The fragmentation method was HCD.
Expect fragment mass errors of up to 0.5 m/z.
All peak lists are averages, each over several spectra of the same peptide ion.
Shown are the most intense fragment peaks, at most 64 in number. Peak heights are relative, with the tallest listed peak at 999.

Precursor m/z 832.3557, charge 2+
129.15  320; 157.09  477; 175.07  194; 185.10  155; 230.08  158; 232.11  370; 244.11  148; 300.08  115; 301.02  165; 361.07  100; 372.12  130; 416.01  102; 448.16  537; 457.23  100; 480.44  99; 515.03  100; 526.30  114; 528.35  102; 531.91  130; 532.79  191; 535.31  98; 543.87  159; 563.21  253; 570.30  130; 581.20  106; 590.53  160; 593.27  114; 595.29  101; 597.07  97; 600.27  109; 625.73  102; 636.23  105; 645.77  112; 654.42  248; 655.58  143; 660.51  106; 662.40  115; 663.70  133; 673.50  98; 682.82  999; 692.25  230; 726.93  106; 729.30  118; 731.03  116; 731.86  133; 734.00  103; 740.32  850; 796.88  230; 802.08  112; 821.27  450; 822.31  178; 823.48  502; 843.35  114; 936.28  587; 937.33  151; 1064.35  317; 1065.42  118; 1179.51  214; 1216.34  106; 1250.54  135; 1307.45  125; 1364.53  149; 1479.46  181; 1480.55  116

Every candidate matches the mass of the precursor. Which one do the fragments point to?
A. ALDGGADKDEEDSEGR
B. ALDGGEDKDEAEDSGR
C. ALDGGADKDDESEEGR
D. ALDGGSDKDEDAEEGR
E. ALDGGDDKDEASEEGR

Option A. Matched b and y ions: 26 for A, 15 for B, 23 for C, 14 for D and 15 for E.

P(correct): 99%
Peaks accounted for: 682.82 y13²⁺, 740.32 y14²⁺, 936.28 y8, 448.16 y4, 823.48 p-H2O²⁺, 157.09 a2 or y1-H2O, 821.27 y7, 232.11 y2, 1064.35 y9, 563.21 y5, 654.42 y12²⁺, 796.88 y15²⁺, 692.25 y6, 1179.51 y10, 175.07 y1, 532.79 y9²⁺, 1479.46 y14, 822.31 y7 iso1, 185.10 b2, 937.33 y8 iso1, 1364.53 y13, 1250.54 y11, 1307.45 y12, 1065.42 y9 iso1, 1480.55 y14 iso1, 300.08 b3, 843.35 b9, 600.27 b7, 1216.34 b12, 625.73 y11²⁺, 457.23 a6, 361.07 y3